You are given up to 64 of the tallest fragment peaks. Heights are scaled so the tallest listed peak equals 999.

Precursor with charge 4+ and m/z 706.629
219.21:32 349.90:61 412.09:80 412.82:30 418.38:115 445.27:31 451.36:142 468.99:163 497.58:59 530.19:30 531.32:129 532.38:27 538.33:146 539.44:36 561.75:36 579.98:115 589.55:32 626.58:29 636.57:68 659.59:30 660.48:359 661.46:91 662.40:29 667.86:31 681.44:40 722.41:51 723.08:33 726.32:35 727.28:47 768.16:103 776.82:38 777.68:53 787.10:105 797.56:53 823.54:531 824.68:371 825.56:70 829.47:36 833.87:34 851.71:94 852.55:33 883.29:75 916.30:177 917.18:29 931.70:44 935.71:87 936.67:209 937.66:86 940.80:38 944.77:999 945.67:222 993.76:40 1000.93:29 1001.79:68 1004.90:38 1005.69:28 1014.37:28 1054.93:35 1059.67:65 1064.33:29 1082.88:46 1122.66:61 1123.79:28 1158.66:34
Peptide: [iTRAQ8plex]-IIEYIGEEEATLVDFVC[Carbamidomethyl]SK[iTRAQ8plex]
Chance of being right: 0.99
Mods: an iTRAQ 8-plex tag on the N-terminus, carbamidomethylation on C17 and an iTRAQ 8-plex tag on K19
Molecular formula: C113[13C]14H203N27[15N]2O40S
Theoretical neutral mass: 2822.4873 Da
Bonds covered: 14 of 18
Observed mass: 2822.487 Da
Order not shown by the fragments: A10-L12, D14-F15, V16-C17
Fragment matches:
* 418.38 = b1
* 451.36 = y1
* 468.99 = b5^2
* 531.32 = b2
* 532.38 = b2 13C
* 538.33 = y2
* 539.44 = y2 13C
* 579.98 = y7^2
* 660.48 = b3
* 661.46 = b3 13C
* 681.44 = y3-NH3
* 722.41 = y10^2
* 768.16 = b11-H2O^2
* 787.10 = y11^2
* 797.56 = y4
* 823.54 = b4
* 851.71 = y12^2
* 916.30 = y13^2
* 935.71 = y14-H2O^2
* 936.67 = b5
* 937.66 = b5 13C
* 944.77 = y14^2
* 993.76 = b6
* 1059.67 = y6
* 1122.66 = b7
* 1123.79 = b7 13C
* 1158.66 = y7

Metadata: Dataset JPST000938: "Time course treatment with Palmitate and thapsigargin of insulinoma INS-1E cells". Taxonomy: Rattus rattus. Experimental condition: material: INS-1E insulinoma cells; strain: INS-1E. Peptides were generated by digestion with trypsin. Mass spectrometer LTQ Orbitrap Velos, fragmentation CID. Expect fragment mass errors of up to 0.5 m/z.